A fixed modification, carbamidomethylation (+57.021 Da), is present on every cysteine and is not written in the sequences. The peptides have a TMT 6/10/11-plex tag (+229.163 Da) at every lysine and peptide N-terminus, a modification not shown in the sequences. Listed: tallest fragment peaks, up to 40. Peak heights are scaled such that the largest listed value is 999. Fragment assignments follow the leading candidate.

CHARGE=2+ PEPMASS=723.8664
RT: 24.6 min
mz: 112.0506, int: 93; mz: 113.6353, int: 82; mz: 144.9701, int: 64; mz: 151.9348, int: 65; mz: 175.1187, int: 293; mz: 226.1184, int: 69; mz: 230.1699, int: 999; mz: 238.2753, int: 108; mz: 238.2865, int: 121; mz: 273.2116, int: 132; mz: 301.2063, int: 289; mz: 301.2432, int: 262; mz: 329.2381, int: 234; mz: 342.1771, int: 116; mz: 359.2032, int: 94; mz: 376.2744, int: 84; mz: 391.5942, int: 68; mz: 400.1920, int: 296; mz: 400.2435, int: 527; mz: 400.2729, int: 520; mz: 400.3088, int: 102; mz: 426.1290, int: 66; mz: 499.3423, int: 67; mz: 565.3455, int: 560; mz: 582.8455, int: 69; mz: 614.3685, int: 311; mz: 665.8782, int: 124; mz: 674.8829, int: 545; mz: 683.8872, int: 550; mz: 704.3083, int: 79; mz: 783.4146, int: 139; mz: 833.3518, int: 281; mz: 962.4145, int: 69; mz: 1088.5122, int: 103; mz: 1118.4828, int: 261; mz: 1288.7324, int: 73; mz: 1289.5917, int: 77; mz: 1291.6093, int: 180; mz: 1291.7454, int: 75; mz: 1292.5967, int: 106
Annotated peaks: 175.12 y1+, 359.20 y3+, 704.31 y6+, 833.35 y7+, 1118.48 y10+, 329.24 b1+, 400.27 b2+, 499.34 b3+, 614.37 b4+, 1088.51 b8+, 342.18 y3-NH3+, 783.41 b6-NH3+, 301.24 a1+, 230.17 tag ion
Sequences that fit: {"VAVN[Deamidated]EGCQPSR": "99%"}
Bonds covered: 7 of 10; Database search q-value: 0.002; From protein: Filamin B (Flnb, A0A0G2JXT8); Protein's organism: Rattus norvegicus; Precursor neutral mass: 1445.718 Da

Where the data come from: Species sampled: Rattus norvegicus. Heated tissue or blood lysates processed with modified SP3, trypsin digestion, TMT10 labelling; shotgun LC-MS/MS on Q Exactive and Orbitrap Fusion Lumos. The sample was digested using trypsin. The spectra were recorded with HCD fragmentation.